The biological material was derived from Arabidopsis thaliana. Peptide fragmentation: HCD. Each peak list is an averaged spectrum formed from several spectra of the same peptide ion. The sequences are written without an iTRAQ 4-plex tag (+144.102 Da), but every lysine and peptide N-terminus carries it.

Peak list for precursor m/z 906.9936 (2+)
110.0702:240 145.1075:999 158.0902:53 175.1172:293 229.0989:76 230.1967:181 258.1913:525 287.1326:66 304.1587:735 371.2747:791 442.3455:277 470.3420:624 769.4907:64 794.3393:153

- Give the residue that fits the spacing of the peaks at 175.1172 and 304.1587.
  Between the peaks lies a gap of 129.0415, matching glutamate (E), for which the residue mass is 129.0426.

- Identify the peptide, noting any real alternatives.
  - ILVIEGLHPMFDER: secure

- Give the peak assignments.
  145.11 intact tag, 371.27 b2, 304.16 y2, 470.34 b3, 258.19 b1, 175.12 y1, 442.35 a3, 110.07 immonium H, 230.20 a1, 794.34 y6, 229.10 internal-PM, 287.13 y2-NH3, 769.49 b6, 158.09 y1-NH3

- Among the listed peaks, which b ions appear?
  b1, b2, b3 and b6.